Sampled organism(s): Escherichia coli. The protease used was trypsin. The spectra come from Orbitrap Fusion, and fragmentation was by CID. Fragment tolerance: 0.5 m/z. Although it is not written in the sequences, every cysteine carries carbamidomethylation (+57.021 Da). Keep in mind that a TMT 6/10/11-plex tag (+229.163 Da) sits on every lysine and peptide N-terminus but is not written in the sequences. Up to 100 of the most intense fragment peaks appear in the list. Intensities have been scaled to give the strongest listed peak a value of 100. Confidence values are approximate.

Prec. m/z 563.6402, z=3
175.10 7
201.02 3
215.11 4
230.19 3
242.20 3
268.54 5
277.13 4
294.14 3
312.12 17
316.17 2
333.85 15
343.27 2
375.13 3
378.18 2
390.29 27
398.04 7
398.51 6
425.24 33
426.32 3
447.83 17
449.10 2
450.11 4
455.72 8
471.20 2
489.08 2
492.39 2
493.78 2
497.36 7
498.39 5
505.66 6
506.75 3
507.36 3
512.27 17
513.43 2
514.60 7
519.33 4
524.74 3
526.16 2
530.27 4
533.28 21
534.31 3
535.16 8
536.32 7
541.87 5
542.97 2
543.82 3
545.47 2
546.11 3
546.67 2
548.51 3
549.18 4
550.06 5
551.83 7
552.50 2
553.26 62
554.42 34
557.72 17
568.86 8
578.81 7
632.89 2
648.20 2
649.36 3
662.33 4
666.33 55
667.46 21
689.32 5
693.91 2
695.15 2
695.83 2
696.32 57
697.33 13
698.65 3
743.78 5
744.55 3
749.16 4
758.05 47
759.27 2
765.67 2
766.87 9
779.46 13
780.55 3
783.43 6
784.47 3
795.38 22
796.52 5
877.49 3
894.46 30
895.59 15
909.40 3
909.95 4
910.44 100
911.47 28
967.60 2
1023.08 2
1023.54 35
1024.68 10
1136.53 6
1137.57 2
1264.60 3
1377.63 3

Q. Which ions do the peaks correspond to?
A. 175.10 = y1 +R; 312.12 = y2 +H; 425.24 = y3 +I; 553.26 = y4 +Q; 666.33 = y5 +L; 333.85 = y5^2; 779.46 = y6 +I; 894.46 = y7 +D; 447.83 = y7^2; 497.36 = y8^2 +V; 578.81 = y9^2 +Y; 533.28 = b3 +GMD; 696.32 = b4 +Y; 795.38 = b5 +V; 910.44 = b6 +D; 455.72 = b6^2; 1023.54 = b7 +I; 512.27 = b7^2; 1136.53 = b8 +L; 568.86 = b8^2; 1264.60 = b9 +Q; 1377.63 = b10 +I; 689.32 = b10^2; 758.05 = b11^2 +H; 294.14 = y2-18; 649.36 = y5-17; 877.49 = y7-17; 390.29 = y6^2 or a2; 557.72 = p-18^3; 426.32 = y3 M+1; 534.31 = b3 M+1; 667.46 = y5 M+1; 697.33 = b4 M+1; 780.55 = y6 M+1; 796.52 = b5 M+1; 895.59 = y7 M+1; 911.47 = b6 M+1; 1024.68 = b7 M+1; 1137.57 = b8 M+1

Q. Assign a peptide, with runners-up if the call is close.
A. GMDYVDILQIHR
Estimated confidence: confident

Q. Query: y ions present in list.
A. y1, y2, y3, y4, y5, y6, y7, y8 and y9.

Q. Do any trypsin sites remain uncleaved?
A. No missed sites.

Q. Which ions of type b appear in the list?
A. b3, b4, b5, b6, b7, b8, b9, b10 and b11.